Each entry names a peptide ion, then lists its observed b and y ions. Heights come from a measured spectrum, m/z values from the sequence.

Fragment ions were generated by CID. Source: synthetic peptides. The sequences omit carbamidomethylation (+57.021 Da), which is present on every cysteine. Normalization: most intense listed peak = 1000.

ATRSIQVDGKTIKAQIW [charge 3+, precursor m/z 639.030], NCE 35
871.463/1000 "b8"
855.997/634 "b16++"
756.436/464 "b7"
859.504/409 "y7"
522.814/380 "y9++"
657.368/348 "b6"
799.455/302 "b15++"
579.317/213 "b11++"
529.309/192 "b5"
758.456/185 "y6"
629.861/166 "y11++"
735.425/154 "b14++"
928.485/152 "b9"
318.181/134 "y2"
699.907/133 "b13++"
205.097/120 "y1"
645.372/97 "y5"
580.327/96 "y10++"
1056.580/95 "b10"
528.793/91 "b10++"
329.188/84 "b6++"
329.193/84 "b3"
378.722/71 "b7++"
436.235/55 "b8++"
494.303/52 "y8++"
793.949/41 "y14++"
430.255/39 "y7++"
1044.620/35 "y9"
517.277/35 "y4"
750.433/33 "y13++"
416.225/28 "b4"
1159.647/27 "y10"
446.240/17 "y3"
265.158/16 "b5++"
987.599/14 "y8"
323.190/12 "y5++"
1270.711/11 "b12"
922.523/11 "y16++"
1258.715/7 "y11"
1157.627/7 "b11"
1398.806/1 "b13"
635.859/1 "b12++"
1386.774/1 "y12"

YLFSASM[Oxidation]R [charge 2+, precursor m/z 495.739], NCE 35
714.324/1000 "y6"
277.155/369 "b2"
567.255/272 "y5"
424.223/129 "b3"
357.666/118 "y6++"
409.186/116 "y3"
480.223/98 "y4"
582.292/46 "b5"
511.255/29 "b4"
827.408/16 "y7"
414.208/15 "y7++"
322.154/10 "y2"
816.360/8 "b7"
669.324/6 "b6"
175.119/5 "y1"
284.131/1 "y5++"

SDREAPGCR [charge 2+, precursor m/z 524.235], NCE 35
423.206/1000 "y7++"
489.224/265 "y4"
560.261/181 "y5"
689.304/124 "y6"
559.247/113 "b5"
488.210/98 "b4"
873.352/76 "b8"
175.119/71 "y1"
359.167/50 "b3"
713.321/49 "b7"
656.300/31 "b6"
437.180/30 "b8++"
392.171/28 "y3"
357.164/28 "b7++"
845.405/15 "y7"
345.155/12 "y6++"
203.066/11 "b2"
335.150/9 "y2"
245.116/9 "y4++"
328.654/7 "b6++"
280.127/4 "b5++"
960.432/1 "y8"

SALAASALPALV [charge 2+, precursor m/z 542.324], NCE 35
670.413/1000 "y7"
399.260/782 "y4"
685.388/742 "b8"
414.235/588 "b5"
966.562/290 "b11"
512.344/257 "y5"
572.304/199 "b7"
853.478/192 "b10"
501.267/89 "b6"
583.381/88 "y6"
741.451/80 "y8"
343.198/66 "b4"
812.488/47 "y9"
231.170/37 "y2"
272.160/36 "b3"
782.441/15 "b9"
925.572/7 "y10"
302.207/7 "y3"
159.076/2 "b2"

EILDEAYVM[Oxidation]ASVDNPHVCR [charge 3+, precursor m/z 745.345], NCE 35
817.874/1000 "y14++"
782.356/964 "y13++"
782.373/964 "y6"
700.824/718 "y12++"
939.909/574 "y16++"
996.451/512 "y17++"
996.468/512 "y8"
882.396/434 "y15++"
651.290/370 "y11++"
577.772/140 "y10++"
542.254/121 "y9++"
498.738/97 "y8++"
671.325/69 "b6"
933.456/50 "b8"
668.330/44 "y5"
600.288/43 "b5"
243.134/42 "b2"
391.690/42 "y6++"
334.668/40 "y5++"
335.150/40 "y2"
834.388/31 "b7"
471.245/30 "b4"
897.400/27 "y7"
1080.492/21 "b9"
449.203/21 "y7++"
1301.573/16 "y11"
356.218/15 "b3"
286.142/13 "y4++"
1030.459/12 "b18++"
434.218/11 "y3"
1151.529/10 "b10"
1238.561/10 "b11"
1052.993/7 "y18++"
571.277/7 "y4"
1452.656/3 "b13"
1083.500/3 "y9"
950.443/3 "b17++"
1154.537/1 "y10"

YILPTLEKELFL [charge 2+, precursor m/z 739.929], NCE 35
1089.619/1000 "y9"
601.855/536 "y10++"
674.382/527 "b11++"
1200.688/401 "b10"
277.155/353 "b2"
545.313/306 "y9++"
390.239/246 "b3"
279.170/210 "y2"
1202.703/185 "y10"
701.423/141 "b6"
778.435/111 "y6"
649.392/81 "y5"
830.466/80 "b7"
958.561/78 "b8"
588.339/66 "b5"
521.297/59 "y4"
600.847/53 "b10++"
1087.603/48 "b9"
891.519/44 "y7"
992.566/24 "y8"
1347.756/16 "b11"
544.305/12 "b9++"
1315.787/5 "y11"

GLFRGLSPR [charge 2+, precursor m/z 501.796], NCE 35
529.309/1000 "y5"
731.420/553 "b7"
474.282/322 "b4"
359.204/247 "y3"
644.388/223 "b6"
175.119/211 "y1"
472.288/208 "y4"
272.172/189 "y2"
416.743/168 "y7++"
473.285/85 "y8++"
828.473/78 "b8"
343.209/66 "y6++"
531.304/43 "b5"
414.740/34 "b8++"
318.181/34 "b3"
171.113/34 "b2"
685.410/26 "y6"
366.214/8 "b7++"
832.479/7 "y7"
322.698/7 "b6++"
265.158/4 "y5++"
266.156/3 "b5++"